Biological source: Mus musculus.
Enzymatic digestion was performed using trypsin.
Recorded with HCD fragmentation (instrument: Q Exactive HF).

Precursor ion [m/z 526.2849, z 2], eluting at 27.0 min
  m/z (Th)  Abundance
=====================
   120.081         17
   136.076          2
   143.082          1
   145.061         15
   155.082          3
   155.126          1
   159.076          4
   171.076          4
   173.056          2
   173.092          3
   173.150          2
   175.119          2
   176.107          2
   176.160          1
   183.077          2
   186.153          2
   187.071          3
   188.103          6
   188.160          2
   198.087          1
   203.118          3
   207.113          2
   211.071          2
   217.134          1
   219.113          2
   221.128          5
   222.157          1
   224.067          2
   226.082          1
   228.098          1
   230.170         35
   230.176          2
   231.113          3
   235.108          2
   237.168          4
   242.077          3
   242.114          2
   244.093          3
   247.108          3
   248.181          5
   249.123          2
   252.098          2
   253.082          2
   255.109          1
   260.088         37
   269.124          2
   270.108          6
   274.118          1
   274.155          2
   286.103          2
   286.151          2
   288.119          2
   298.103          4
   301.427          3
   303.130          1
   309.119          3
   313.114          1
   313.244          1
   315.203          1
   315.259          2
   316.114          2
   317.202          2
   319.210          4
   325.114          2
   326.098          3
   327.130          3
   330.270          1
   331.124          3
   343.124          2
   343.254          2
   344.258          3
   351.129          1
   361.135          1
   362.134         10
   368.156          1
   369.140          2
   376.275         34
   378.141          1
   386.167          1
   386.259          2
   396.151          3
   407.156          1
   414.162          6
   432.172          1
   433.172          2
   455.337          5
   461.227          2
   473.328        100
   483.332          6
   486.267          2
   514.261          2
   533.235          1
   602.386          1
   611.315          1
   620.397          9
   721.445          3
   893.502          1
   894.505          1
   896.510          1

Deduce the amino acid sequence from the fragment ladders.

With m/z 526.2849 and charge 2+, the precursor has a neutral mass of 1050.555 Da.

y series, C-terminal residue first, counted from water plus a proton (19.018):
y1 376.275: +357.257 = K(+229.16)
y2 473.328: +97.053 = P
y3 620.397: +147.069 = F
y4 721.445: +101.048 = T
What remains between the final y ion and the whole peptide (MH+)? 330.12 = an unread stretch

With a proton (1.007) as the starting point, the b ladder from the N-terminus reads:
b2 145.061: +144.054 = maybe G + S; order not shown
b3 260.088: +115.027 = D
b4 331.124: +71.036 = A
b5 432.172: +101.048 = T
Beyond the last b ion, up to the whole peptide (MH+, less water): 601.38 = an unread stretch

Together the steps give [144.054]DATFPK[TMT6plex], with each open stretch written as its mass.

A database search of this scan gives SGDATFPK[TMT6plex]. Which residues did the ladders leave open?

The gap of 144.054 is SG, calculated 144.053.
The peptide's calculated mass is 1050.555 Da.

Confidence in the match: 0.99
Fragment matches: y2 at 473.33; b3 at 260.09; intact tag at 230.17; y1 at 376.28; F immonium at 120.08; b2 at 145.06; y3 at 620.40; int DAT-H2O at 270.11; b5-H2O at 414.16; int TF-CO at 221.13; int DA-CO at 159.08; int TF-H2O at 231.11; int AT-H2O at 155.08; y4 at 721.45; int GDA at 244.09; b3-H2O at 242.08; int DA at 187.07; int AT at 173.09; b4 at 331.12; int DAT at 288.12; int TF at 249.12; int GD at 173.06; a4 at 303.13; b4-H2O at 313.11; y3-H2O at 602.39; b5 at 432.17